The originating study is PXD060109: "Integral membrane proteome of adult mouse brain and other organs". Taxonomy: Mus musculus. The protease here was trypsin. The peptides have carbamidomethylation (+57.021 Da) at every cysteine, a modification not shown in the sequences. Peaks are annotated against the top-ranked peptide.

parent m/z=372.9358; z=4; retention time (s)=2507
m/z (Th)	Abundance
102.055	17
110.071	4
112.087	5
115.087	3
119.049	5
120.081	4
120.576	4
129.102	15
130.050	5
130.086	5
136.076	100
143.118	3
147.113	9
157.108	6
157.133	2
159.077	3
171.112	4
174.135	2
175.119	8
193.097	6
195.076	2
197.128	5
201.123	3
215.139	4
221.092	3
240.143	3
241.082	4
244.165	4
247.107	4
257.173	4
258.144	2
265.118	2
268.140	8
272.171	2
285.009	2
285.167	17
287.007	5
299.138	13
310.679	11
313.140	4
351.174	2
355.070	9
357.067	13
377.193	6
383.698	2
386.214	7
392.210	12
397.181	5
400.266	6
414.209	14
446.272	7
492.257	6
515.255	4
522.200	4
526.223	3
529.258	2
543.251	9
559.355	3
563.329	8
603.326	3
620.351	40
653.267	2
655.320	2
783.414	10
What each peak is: y1+ +K at 147.113; y2+ +P at 244.165; y3+ +R at 400.266; y4+ +Y at 563.329; y5+ +G at 620.351; y5++ at 310.679; y6+ +Y at 783.414; y6++ at 392.210; b2+ +RQ at 285.167; b3+ +E at 414.209; b4+ +E at 543.251; y1-H2O+ at 129.102; y1-NH3+ at 130.086; y5-NH3+ at 603.326; y6-NH3++ at 383.698; y8-H2O++ at 529.258; b2-NH3+ at 268.140; b3-NH3+ at 397.181; b4-NH3+ at 526.223; a2+ at 257.173; a3+ at 386.214; a4+ at 515.255; YG-CO internal at 193.097; YG internal at 221.092; GYR internal at 377.193; immonium E at 102.055; immonium R-NH3 at 112.087; immonium Y at 136.076
Hits: {"RQEEYYGYRPK": "99%"}
Elemental formula: C67H97N19O20; Explained intensity: 68%; Backbone bonds with an ion: 9 of 10; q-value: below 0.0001; Source protein: Voltage-dependent L-type calcium channel subunit alpha-1S (Cacna1s, Q02789); Residues: 1539-1549; Species: Mus musculus; Measured neutral mass: 1487.714 Da; Stretches of unproven order: R1-Q2